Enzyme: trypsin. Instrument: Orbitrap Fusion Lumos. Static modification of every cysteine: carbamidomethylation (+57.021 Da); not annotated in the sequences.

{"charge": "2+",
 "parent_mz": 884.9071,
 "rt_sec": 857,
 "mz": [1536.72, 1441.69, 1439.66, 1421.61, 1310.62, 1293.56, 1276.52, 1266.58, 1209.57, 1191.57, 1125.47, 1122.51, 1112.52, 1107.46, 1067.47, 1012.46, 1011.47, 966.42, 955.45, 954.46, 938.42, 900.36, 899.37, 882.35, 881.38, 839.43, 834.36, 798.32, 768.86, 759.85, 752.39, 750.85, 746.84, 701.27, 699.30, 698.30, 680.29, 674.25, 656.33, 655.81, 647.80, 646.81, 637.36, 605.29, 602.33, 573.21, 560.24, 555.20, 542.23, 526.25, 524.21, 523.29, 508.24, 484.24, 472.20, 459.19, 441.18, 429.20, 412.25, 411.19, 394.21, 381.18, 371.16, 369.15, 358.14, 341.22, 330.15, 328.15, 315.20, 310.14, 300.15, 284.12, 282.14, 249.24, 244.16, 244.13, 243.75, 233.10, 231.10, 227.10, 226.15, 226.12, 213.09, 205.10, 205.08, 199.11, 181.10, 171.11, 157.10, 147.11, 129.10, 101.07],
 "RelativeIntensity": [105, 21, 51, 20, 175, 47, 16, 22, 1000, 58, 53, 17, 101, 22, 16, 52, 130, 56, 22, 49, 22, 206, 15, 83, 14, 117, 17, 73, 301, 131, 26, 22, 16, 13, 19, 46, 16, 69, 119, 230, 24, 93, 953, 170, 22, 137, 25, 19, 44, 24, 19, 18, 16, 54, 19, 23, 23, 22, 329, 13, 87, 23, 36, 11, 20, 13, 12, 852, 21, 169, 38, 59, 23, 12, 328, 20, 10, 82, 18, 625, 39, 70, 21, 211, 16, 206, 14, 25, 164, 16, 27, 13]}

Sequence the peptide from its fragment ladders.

For the precursor at m/z 884.9071 in charge state 2+, the neutral mass is 1767.800 Da.

y series, read from the C-terminus, starting from water plus a proton (19.018):
y1 147.11: +128.09 = K
y2 244.16: +97.05 = P
y3 315.20: +71.04 = A
y4 412.25: +97.05 = P
y6 637.36: +225.11 = a gap consistent with P + Q
y7 752.39: +115.03 = D
y8 839.43: +87.04 = S
y9 954.46: +115.03 = D
y10 1011.47: +57.01 = G
y11 1112.52: +101.05 = T
y12 1209.57: +97.05 = P
y13 1310.62: +101.05 = T
y14 1439.66: +129.04 = E
y15 1536.72: +97.06 = P
From the final y ion to the full peptide (MH+): 232.09 = a gap consistent with M + T

In the b series, reading runs from the N-terminus and begins at a proton (1.007):
b2 233.10: +232.09 = a gap consistent with M + T
b3 330.15: +97.05 = P
b4 459.19: +129.04 = E
b5 560.24: +101.05 = T

These steps get as far as (232.09 Da)PETPTGDSD(225.11 Da)PAPK, leaving the gaps open.

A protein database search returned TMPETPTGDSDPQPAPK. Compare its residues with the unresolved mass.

Gap 232.09 -> TM (232.088)
Gap 225.11 -> PQ (225.111)
The peptide's calculated mass is 1767.799 Da.

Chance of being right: 99%
Fragment assignments: y1 +K (147.11); y2 +P (244.16); y3 +A (315.20); y4 +P (412.25); y6 +PQ (637.36); y7 +D (752.39); y8 +S (839.43); y9 +D (954.46); y10 +G (1011.47); y11 +T (1112.52); y12 +P (1209.57); y12²⁺ (605.29); y13 +T (1310.62); y13²⁺ (655.81); y14 +E (1439.66); y15 +P (1536.72); y15²⁺ (768.86); b2 +TM (233.10); b3 +P (330.15); b4 +E (459.19); b5 +T (560.24); y1-H2O (129.10); y2-H2O (226.15); y5-NH3 (523.29); y12-H2O (1191.57); y13-H2O²⁺ (646.81); y15-H2O²⁺ (759.85); b4-H2O (441.18); b5-H2O (542.23); a2 (205.10); internal TP-CO (171.11); internal TP-H2O (181.10); internal TP (199.11); internal DP (213.09); internal PQ (226.12); internal PE (227.10); internal TPT-H2O (282.14); internal TPT (300.15); internal PET-H2O (310.14); internal PET (328.15); internal MPE (358.14); internal PTGD (371.16); internal PQPA (394.21); internal ETPT (429.20); internal PETPT (526.25); internal PTGDSD (573.21); imm Q (101.07)